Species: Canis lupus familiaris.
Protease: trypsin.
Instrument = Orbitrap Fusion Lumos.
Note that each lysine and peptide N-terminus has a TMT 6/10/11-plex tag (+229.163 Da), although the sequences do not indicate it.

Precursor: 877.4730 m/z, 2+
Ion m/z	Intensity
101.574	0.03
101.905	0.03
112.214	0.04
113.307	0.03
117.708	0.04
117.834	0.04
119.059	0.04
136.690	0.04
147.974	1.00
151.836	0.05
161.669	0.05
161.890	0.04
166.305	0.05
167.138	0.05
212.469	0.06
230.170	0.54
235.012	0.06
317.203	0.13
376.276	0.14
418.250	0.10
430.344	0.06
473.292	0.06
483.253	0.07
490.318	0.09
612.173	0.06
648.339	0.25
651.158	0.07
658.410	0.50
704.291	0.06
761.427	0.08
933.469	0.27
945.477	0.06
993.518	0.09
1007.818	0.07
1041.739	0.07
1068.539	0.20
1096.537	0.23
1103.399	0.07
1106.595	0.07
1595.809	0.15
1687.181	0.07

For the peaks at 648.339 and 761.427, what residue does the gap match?
A difference of 113.088 is observed; it matches leucine or isoleucine (L/I), residue mass 113.084.

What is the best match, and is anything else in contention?
  STTELDGYPANK (0.99)

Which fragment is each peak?
- 230.170: intact tag
- 317.203: b1
- 376.276: y1
- 418.250: b2
- 473.292: y2-NH3
- 490.318: y2
- 648.339: b4
- 658.410: y4
- 761.427: b5
- 933.469: b7
- 993.518: y7
- 1068.539: a8
- 1096.537: b8
- 1106.595: y8

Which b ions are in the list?
b1, b2, b4, b5, b7 and b8.

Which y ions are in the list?
y1, y2, y4, y7 and y8.

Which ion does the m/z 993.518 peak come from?
Peak m/z 993.518 -> y7: the last 7 residues (DGYPANK), charge 1+.